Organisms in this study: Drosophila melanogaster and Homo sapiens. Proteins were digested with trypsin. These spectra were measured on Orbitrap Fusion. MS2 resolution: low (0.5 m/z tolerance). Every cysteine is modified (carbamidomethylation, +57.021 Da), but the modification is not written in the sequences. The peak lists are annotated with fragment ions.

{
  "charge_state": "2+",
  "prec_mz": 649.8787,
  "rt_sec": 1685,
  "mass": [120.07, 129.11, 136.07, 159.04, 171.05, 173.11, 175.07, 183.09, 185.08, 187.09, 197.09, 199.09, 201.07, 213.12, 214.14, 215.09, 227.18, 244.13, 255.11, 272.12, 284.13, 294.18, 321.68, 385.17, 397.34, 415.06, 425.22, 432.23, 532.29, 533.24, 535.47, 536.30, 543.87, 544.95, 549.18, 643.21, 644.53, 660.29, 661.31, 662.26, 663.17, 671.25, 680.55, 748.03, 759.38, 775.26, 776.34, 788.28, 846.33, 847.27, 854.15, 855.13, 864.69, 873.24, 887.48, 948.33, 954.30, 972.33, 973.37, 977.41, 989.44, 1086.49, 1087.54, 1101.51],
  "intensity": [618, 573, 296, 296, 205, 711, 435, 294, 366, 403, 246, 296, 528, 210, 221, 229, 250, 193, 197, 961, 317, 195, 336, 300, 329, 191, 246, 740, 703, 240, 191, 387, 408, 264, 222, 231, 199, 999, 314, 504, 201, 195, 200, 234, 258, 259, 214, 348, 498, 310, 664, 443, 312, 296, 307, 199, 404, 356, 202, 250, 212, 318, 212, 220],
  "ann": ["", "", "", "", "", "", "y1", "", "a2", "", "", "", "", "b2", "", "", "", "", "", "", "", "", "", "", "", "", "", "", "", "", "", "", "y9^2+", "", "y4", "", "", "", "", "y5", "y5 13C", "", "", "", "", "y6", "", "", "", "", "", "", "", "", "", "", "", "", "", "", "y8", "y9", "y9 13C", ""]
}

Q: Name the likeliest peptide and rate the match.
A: {"LVPTLIIMENR": 0.99}

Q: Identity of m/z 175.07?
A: Identity of m/z 175.07: y1 - the last residue (R), charge 1+.